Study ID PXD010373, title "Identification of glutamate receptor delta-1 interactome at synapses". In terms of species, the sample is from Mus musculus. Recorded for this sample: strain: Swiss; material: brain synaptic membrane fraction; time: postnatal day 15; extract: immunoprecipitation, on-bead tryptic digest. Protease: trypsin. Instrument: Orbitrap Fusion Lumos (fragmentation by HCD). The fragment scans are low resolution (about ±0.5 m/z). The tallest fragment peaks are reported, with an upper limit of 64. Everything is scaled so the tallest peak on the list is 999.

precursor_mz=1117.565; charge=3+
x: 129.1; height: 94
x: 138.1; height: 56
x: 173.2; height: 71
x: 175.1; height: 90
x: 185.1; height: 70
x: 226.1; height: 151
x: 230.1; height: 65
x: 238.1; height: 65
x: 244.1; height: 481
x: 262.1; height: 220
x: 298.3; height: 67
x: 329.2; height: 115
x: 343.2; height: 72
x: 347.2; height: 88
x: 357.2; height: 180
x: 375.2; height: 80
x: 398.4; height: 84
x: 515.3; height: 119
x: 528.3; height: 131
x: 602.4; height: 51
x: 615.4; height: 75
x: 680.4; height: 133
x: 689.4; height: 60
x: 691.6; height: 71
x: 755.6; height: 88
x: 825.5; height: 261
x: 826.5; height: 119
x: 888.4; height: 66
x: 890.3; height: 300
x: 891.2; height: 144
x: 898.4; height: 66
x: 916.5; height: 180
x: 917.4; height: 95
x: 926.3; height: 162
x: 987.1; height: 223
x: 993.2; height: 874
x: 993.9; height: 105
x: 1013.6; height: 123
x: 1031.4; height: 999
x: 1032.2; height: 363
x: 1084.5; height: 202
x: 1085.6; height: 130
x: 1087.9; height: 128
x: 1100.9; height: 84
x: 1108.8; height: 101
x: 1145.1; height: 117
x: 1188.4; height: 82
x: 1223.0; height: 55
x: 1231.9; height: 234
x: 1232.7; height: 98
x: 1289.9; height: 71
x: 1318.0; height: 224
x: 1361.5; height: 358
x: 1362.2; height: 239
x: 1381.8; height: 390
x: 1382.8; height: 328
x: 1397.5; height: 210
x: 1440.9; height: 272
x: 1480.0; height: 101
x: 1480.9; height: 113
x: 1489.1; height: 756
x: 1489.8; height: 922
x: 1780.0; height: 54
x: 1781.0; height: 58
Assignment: SSSLPSASGDSSNLPNAPATKPSIASTPLSPQAGR
P(correct): 99%
Calculated mass: 3349.6750 Da
Share of listed intensity explained: 61%
Backbone bonds with an ion: 17 of 34
Observed mass: 3349.673 Da
Order not shown by the fragments: P5-A7, G9-D10, S12-N13, P15-A17, P18-T20, P22-I24, P28-L29, P31-R35
Ion assignments: y1 or b2 (175.1) | b3-H2O (244.1) | b3 (262.1) | a4 (347.2) | b4-H2O (357.2) | b4 (375.2) | y5 (528.3) | a7 (602.4) | y6 (615.4) | a8 (689.4) | y14++ (691.6) | y15++ (755.6) | y8 (825.5) | y8 isotope (826.5) | y18++ (890.3) | y19-H2O++ (916.5) | y9 (926.3) | y31+++ (993.2) | y10 (1013.6) | y21++ (1031.4) | y11 (1084.5) | y11 isotope (1085.6) | y22++ (1087.9) | y24++ (1188.4) | y25++ (1231.9) | y27++ (1318.0) | y28++ (1361.5) | y14 (1381.8) | y14 isotope (1382.8) | y31++ (1489.1)